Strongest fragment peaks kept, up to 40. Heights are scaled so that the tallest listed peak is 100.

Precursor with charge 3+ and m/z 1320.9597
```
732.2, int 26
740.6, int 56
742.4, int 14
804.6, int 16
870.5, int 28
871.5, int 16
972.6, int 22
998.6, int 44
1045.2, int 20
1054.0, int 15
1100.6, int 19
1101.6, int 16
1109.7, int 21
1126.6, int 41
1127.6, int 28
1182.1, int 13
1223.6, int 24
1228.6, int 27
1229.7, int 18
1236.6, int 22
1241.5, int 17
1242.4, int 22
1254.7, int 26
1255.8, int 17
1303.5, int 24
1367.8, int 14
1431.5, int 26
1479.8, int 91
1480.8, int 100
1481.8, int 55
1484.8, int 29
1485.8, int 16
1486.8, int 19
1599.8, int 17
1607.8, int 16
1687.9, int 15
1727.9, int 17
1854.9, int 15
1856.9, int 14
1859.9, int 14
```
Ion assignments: 742.4 is y6; 870.5 is y7 +Q; 998.6 is y8 +Q; 1126.6 is y9 +Q; 1254.7 is y10 +Q; 1479.8 is y12 +PQ; 740.6 is y12++; 1607.8 is y13 +Q; 804.6 is y13++; 1054.0 is y17++; 1182.1 is y19++ +QQ; 1303.5 is y21++ +QN; 1431.5 is y23++ +QQ; 972.6 is b8; 1100.6 is b9 +Q; 1228.6 is b10 +Q; 1484.8 is b12 +QQ; 1854.9 is b15 +NQQ; 1241.5 is b20++; 1236.6 is y10-H2O; 871.5 is y7 iso1; 1101.6 is b9 iso1; 1127.6 is y9 iso1; 1229.7 is b10 iso1; 1255.8 is y10 iso1; 1480.8 is y12 iso1; 1485.8 is b12 iso1
Peptide: FQALQQQQQQQQNQQQQN(+0.98)QQPQQQQQQQQNPK
How sure: long shot
Next best: FQALQQQQQQQQNQQQQNQ(+0.98)QPQQQQQQQQNPK (long shot); FQALQQQQQQQQNQQQQ(+0.98)NQQPQQQQQQQQNPK (long shot); FQALQQQQQQQQN(+0.98)QQQQNQQPQQQQQQQQNPK (long shot)
The site of the modification is ambiguous.
Observed mass: 3959.857 Da

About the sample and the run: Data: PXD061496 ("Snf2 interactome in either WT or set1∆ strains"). Sample organism: Saccharomyces cerevisiae. Sample details: material: Snf2-GFP affinity purification; extract: GFP nanobody pull-down, in-gel trypsin digest. For digestion, trypsin was used. Source instrument: Orbitrap Fusion. Expect fragment mass errors of up to 0.5 m/z.